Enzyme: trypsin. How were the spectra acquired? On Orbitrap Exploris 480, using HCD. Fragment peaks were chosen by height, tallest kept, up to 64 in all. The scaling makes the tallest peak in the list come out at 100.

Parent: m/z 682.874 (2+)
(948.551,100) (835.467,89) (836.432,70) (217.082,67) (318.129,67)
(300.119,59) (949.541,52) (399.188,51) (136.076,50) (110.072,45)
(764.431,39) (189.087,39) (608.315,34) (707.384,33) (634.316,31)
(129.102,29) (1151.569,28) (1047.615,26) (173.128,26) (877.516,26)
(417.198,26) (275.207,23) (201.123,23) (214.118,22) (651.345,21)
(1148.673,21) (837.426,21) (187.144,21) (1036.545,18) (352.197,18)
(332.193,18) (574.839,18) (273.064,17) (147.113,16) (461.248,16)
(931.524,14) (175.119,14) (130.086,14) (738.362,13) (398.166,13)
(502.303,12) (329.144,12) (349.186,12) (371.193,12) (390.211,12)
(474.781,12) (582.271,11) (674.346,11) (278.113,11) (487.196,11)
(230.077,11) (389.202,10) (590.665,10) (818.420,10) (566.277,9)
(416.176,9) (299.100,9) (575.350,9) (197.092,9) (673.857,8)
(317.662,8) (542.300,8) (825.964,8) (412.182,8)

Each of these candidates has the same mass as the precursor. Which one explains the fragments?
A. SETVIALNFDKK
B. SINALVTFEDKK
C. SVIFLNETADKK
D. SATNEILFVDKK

A, peptide SETVIALNFDKK. Matched b and y ion counts: 13 for A, 3 for B, 2 for C and 2 for D.

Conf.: 99%
What each peak is:
| m/z | ion |
|---|---|
| 147.113 | y1 |
| 275.207 | y2 |
| 651.345 | y5 |
| 764.431 | y6 |
| 835.467 | y7 |
| 948.551 | y8 |
| 474.781 | y8²⁺ |
| 1047.615 | y9 |
| 1148.673 | y10 |
| 574.839 | y10²⁺ |
| 217.082 | b2 |
| 318.129 | b3 |
| 417.198 | b4 |
| 129.102 | y1-H2O |
| 130.086 | y1-NH3 |
| 634.316 | y5-NH3 |
| 931.524 | y8-NH3 |
| 300.119 | b3-H2O |
| 399.188 | b4-H2O |
| 189.087 | a2 |
| 389.202 | a4 |
| 173.128 | int. TV-CO |
| 201.123 | int. TV |
Further peaks fit a co-eluting peptide: VNDSIEVFAGASR [z=2] - y1 175.119, b2 214.118, b3 329.144, y4 390.211, b4 416.176, y5 461.248, y6 608.315, y7 707.384, y10 1036.545, y11 1151.569